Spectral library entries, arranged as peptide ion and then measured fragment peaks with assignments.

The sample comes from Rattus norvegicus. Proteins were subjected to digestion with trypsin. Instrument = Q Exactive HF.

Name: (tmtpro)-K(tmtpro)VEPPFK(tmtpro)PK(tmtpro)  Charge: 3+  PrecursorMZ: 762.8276
110.071 100
138.055 64
169.133 70
230.170 154
233.180 102
305.214 148 whole tag
323.225 186
342.129 64
348.257 76
388.288 85
451.320 141 y1
548.373 437 y2
675.374 59
737.517 132 b1
757.358 93
774.489 98 internal PPFK(tmtpro)
804.490 83
836.584 116 b2
965.627 485 b3
980.675 58 y3
1050.501 74
1062.679 69 b4
1125.528 93
1152.600 386
1160.712 181
1164.723 208
1224.795 92 y5
1321.849 561 y6
1577.964 80
1581.980 96
1739.103 272 b7
1964.194 214
1971.220 88
1973.220 161
2074.093 187
2125.332 806
2129.343 994
2241.215 151
2269.210 212
2285.466 999
How sure: very high

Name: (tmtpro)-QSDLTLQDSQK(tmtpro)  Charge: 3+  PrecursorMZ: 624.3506
110.071 197
136.076 252
167.081 97
175.119 81
187.144 98
230.170 125
233.180 81
242.150 81 internal LQ
244.093 94 internal QD
305.214 175 whole tag
323.225 159
388.288 103
433.273 202 b1
434.256 107
451.320 718 y1
463.283 135
520.305 74 b2
529.273 100
548.373 77
562.351 177 y2-NH3
576.367 257
579.379 197 y2
635.332 999 b3
666.410 377 y3
720.421 74 a4
739.431 149
748.416 564 b4
781.437 421 y4
805.430 114
821.468 84 a5
831.453 839 b5-H2O
849.463 925 b5
857.413 184
891.486 101 y5-H2O
892.469 137 y5-NH3
909.496 154 y5
916.542 85
944.537 113 b6-H2O
962.548 151 b6
1023.494 101
How sure: very high

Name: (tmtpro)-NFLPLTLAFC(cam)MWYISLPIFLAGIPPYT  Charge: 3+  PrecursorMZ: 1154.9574
120.081 31 imm. F
136.076 100 imm. Y
138.055 32
159.092 62 imm. W
183.149 58 internal LP-CO
195.113 30 internal PP
204.087 35
211.144 44 internal LP
233.128 77 internal PY-CO
261.123 81 internal PY
283.129 38 y2
294.181 49
348.257 31
358.176 66 internal PPY
358.212 62 internal FLP
362.171 25 y3-H2O
380.182 151 y3
388.734 29
419.257 25 b1
471.296 36 internal FLPL
477.234 999 y4
486.271 25
542.335 28 internal PIFLA
566.325 68 b2
571.360 32
599.355 103 internal PIFLAG
679.410 414 b3
889.546 113 b5
972.584 154 b6-H2O
982.006 47
990.595 166 b6
1085.667 480 b7-H2O
1103.679 226 b7
1174.714 750 b8
1321.784 302 b9
1390.805 162
1481.812 139 b10
1521.844 27
1612.854 82 b11
1798.934 163 b12
How sure: very high

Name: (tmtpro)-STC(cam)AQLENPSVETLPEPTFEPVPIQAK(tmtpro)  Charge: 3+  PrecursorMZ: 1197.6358
167.081 47
199.108 45 internal PT
227.103 64 internal PE
266.150 65
281.124 47
413.203 70 internal PSVE
451.320 112 y1
475.219 145 internal EPTF
478.230 38
496.240 138
522.357 126 y2
572.272 59 internal PEPTF
650.416 167 y3
671.340 65 internal PTFEPV
701.314 111 internal PEPTFE
724.362 132 b4
852.420 521 b5
860.552 999 y5
897.435 67
965.504 407 b6
1056.674 495 y7
1094.547 656 b7
1163.568 40
1167.706 39 y8-H2O
1180.594 74 a8
1185.717 92 y8
1191.564 60 b8-NH3
1208.589 872 b8
1305.643 111 b9
1332.785 41 y9
1357.638 100
1375.651 66 b10-NH3
1392.674 53 b10
1456.706 64
1473.730 61 b11-H2O
1491.743 41 b11
1530.885 246 y11
1620.786 39 b12
1686.796 42
1756.980 284 y13
How sure: very high

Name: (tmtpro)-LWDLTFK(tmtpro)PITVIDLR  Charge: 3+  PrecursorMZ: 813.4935
120.081 76 imm. F
175.119 139 y1
230.170 81
233.180 59
288.203 914 y2
305.214 125 whole tag
388.288 66
390.304 62 a1
418.298 204 b1
451.320 78
604.378 58 b2
716.431 60 y6
719.405 290 b3
832.489 108 b4
926.567 478 y8
933.537 108 b5
1097.633 64
1352.774 70
1355.782 114
1505.939 113 y10
1512.907 368 b7
1562.940 90
1606.985 132 y11
1720.069 210 y12
1723.044 65 b9
1824.094 59 b10
1835.098 70 y13
1991.137 95
2021.175 156 y14
2117.191 120
2124.216 125
2134.260 67 b13-NH3
2151.272 262 b13
2208.301 64
2260.314 76
2263.326 90
2278.332 880
2282.344 553
2308.332 65
2438.467 999 p
How sure: very high

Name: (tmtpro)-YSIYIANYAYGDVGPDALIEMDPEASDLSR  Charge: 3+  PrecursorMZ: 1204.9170
136.076 181 imm. Y
138.055 64
175.119 52 y1
204.086 49
213.087 42 internal PD
270.109 61 internal GPD
284.124 76 internal PDA
336.119 41 internal YGD
341.146 46 internal GPDA
375.235 96 y3
397.208 39 internal PDAL
426.234 42
454.229 50
468.277 62 b1
555.309 68 b2
577.294 49 y5
648.331 85 y6
668.394 197 b3
831.456 532 b4
874.425 999 y8
944.541 452 b5
989.453 159 y9
1015.578 381 b6
1120.494 157 y10
1129.620 306 b7
1231.525 45 y11-H2O
1249.537 314 y11
1264.691 45 a8
1292.684 410 b8
1346.696 46 b9-NH3
1362.617 192 y12
1363.724 183 b9
1475.702 85 y13
1526.784 66 b10
1546.740 57 y14
1698.832 84 b12
1758.821 94 y16
1815.841 139 y17
2391.232 39
2408.243 201
How sure: very high